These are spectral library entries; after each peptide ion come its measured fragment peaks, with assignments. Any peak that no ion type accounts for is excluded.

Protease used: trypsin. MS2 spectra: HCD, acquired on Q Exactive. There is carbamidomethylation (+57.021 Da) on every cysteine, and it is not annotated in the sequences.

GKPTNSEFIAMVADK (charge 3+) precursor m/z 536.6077
{120.081, 99} "Imm-F"
{129.102, 100} "y1-H2O+"
{130.086, 31} "y1-NH3+"
{147.113, 42} "y1+"
{169.097, 26} "b2-NH3+"
{186.124, 28} "b2+"
{262.139, 32} "y2+"
{286.140, 12} "VAD internal"
{302.154, 19} "AMV internal"
{313.151, 13} "PTN internal"
{332.198, 11} "FIA internal"
{333.177, 33} "y3+"
{373.189, 9} "AMVA internal"
{432.245, 40} "y4+"
{529.227, 11} "PTNSE internal"
{563.286, 30} "y5+"
{634.324, 69} "y6+"
{676.294, 8} "PTNSEF internal"
{714.343, 7} "b7+"
{747.406, 16} "y7+"
{861.410, 15} "b8+"
Match probability: 99%

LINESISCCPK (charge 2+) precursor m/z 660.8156
{129.102, 100} "y1-H2O+"
{130.086, 32} "y1-NH3+"
{147.113, 40} "y1+"
{199.181, 81} "a2+"
{227.176, 24} "b2+"
{244.166, 29} "y2+"
{341.218, 13} "b3+"
{404.198, 18} "y3+"
{564.233, 14} "y4+"
{651.263, 46} "y5+"
{764.340, 20} "y6+"
{851.379, 43} "y7+"
{980.419, 22} "y8+"
{1094.465, 48} "y9+"
Match probability: 99%

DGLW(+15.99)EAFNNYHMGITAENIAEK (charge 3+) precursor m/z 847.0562
{120.081, 49} "Imm-F"
{129.103, 47} "y1-H2O+"
{130.087, 39} "y1-NH3+"
{136.076, 67} "Imm-Y"
{147.113, 59} "y1+"
{159.092, 97} "Imm-W"
{173.057, 19} "b2+"
{173.093, 21} "TA internal"
{200.140, 36} "NI-CO internal"
{201.087, 27} "EA internal"
{228.134, 28} "NI internal"
{258.145, 80} "a3+"
{262.119, 22} "FN internal"
{276.156, 40} "y2+"
{286.143, 49} "b3+"
{288.172, 15} "LW(+15.99)-CO internal"
{301.131, 12} "YH internal"
{304.130, 33} "W(+15.99)E-CO internal"
{314.114, 48} "W(+15.99)E-H2O internal"
{316.165, 12} "LW(+15.99) internal"
{332.124, 74} "W(+15.99)E internal"
{347.193, 97} "y3+"
{385.152, 16} "W(+15.99)EA-H2O internal"
{403.162, 29} "W(+15.99)EA internal"
{460.277, 26} "y4+"
{488.215, 16} "b4+"
{574.321, 41} "y5+"
{657.337, 15} "y12++"
{703.366, 19} "y6+"
{774.399, 33} "y7+"
{875.445, 73} "y8+"
{926.431, 27} "y16++"
{961.960, 36} "y17++"
{1026.475, 19} "y18++"
{1045.553, 100} "y10+"
{1132.498, 15} "b20++"
{1176.600, 46} "y11+"
{1313.646, 42} "y12+"
Match probability: 99%

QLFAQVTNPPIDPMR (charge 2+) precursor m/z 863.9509
{120.081, 46} "Imm-F"
{175.119, 17} "y1+"
{183.149, 20} "PI-CO internal"
{211.145, 8} "PI internal"
{214.156, 28} "a2+"
{216.099, 8} "TN internal"
{224.138, 8} "b2-H2O+"
{242.150, 18} "b2+"
{347.173, 10} "FAQ internal"
{372.192, 27} "b3-NH3+"
{389.220, 16} "b3+"
{403.212, 100} "y3+"
{442.246, 8} "b4-H2O+"
{443.227, 15} "b4-NH3+"
{651.319, 12} "PPIDPM internal"
{825.424, 60} "y7+"
{939.484, 14} "y8+"
{1040.528, 28} "y9+"
{1139.597, 22} "y10+"
{1267.662, 12} "y11+"
{1338.686, 11} "y12+"
Match probability: 99%

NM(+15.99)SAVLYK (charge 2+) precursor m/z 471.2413
{129.103, 92} "y1-H2O+"
{130.087, 79} "y1-NH3+"
{136.076, 65} "Imm-Y"
{141.066, 11} "SA-H2O internal"
{143.118, 6} "AV-CO internal"
{147.113, 90} "y1+"
{159.077, 12} "SA internal"
{171.113, 8} "AV internal"
{198.087, 22} "b2-CH4SO+"
{240.134, 14} "SAV-H2O internal"
{258.145, 51} "SAV internal"
{262.086, 30} "b2+"
{284.196, 16} "AVL internal"
{292.166, 13} "y2-H2O+"
{310.176, 100} "y2+"
{331.699, 10} "y6-H2O++"
{371.229, 15} "SAVL internal"
{402.142, 7} "b4-H2O+"
{405.179, 6} "M(+15.99)SAV internal"
{423.260, 68} "y3+"
{522.330, 32} "y4+"
{593.365, 42} "y5+"
{680.401, 35} "y6+"
Match probability: 99%